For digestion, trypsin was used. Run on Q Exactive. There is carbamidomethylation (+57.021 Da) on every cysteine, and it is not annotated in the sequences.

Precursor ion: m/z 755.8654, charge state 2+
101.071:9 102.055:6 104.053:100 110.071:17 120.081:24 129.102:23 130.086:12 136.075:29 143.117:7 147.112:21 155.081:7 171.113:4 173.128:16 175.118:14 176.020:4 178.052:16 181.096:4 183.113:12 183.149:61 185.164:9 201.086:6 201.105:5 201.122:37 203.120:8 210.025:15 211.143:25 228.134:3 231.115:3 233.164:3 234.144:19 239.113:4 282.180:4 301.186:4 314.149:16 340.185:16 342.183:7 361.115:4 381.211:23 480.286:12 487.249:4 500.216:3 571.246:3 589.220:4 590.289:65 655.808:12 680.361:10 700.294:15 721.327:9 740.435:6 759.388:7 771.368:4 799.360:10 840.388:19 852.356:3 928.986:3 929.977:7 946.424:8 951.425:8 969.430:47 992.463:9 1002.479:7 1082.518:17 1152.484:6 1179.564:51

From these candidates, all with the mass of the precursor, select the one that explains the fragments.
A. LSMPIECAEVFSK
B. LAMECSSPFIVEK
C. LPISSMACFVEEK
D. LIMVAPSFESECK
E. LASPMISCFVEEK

Final answer: A, LSMPIECAEVFSK. Ion matches (b and y): 12 for A, 1 for B, 2 for C, 1 for D and 1 for E.

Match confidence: near certain
Ions assigned: 102.055 -> E immonium | 104.053 -> M immonium | 120.081 -> F immonium | 129.102 -> y1-H2O | 130.086 -> y1-NH3 | 147.112 -> y1 | 173.128 -> a2 | 183.113 -> b2-H2O | 183.149 -> int. PI-CO | 201.086 -> int. AE | 201.122 -> b2 | 211.143 -> int. PI | 234.144 -> y2 | 314.149 -> b3-H2O | 340.185 -> int. PIE | 342.183 -> int. MPI | 361.115 -> int. ECA | 381.211 -> y3 | 480.286 -> y4 | 500.216 -> int. PIEC | 590.289 -> y10++ | 655.808 -> y11++ | 680.361 -> y6 | 700.294 -> int. PIECAE | 840.388 -> y7 | 951.425 -> y8-H2O | 969.430 -> y8 | 1082.518 -> y9 | 1179.564 -> y10